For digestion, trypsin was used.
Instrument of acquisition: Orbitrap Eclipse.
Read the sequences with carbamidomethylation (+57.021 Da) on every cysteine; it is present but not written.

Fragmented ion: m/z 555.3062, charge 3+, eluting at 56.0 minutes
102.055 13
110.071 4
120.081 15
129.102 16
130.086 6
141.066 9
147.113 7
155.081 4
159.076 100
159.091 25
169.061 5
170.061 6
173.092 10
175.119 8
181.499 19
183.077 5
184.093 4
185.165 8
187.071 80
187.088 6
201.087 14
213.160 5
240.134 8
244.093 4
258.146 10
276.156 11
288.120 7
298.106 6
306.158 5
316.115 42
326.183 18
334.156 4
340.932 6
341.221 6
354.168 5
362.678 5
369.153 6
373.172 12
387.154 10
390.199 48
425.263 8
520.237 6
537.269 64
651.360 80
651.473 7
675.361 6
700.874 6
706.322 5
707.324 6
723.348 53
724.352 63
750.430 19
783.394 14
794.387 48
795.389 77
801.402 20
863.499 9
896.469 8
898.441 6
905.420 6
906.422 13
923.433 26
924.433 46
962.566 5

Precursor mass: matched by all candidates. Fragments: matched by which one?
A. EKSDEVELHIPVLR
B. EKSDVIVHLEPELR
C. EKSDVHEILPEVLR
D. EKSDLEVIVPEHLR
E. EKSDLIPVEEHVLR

The answer is D. Matched ions (b and y): 3 for A, 3 for B, 3 for C, 10 for D and 3 for E.

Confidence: 99%
Interpreted peaks: [(102.055, "a1"), (110.071, "imm H"), (173.092, "b3++"), (175.119, "y1"), (240.134, "b2-H2O"), (258.146, "b2"), (326.183, "y5++"), (425.263, "y3"), (537.269, "y4-NH3"), (651.360, "y5"), (750.430, "y6"), (783.394, "b7-H2O"), (801.402, "b7"), (863.499, "y7"), (896.469, "b8-H2O"), (962.566, "y8")]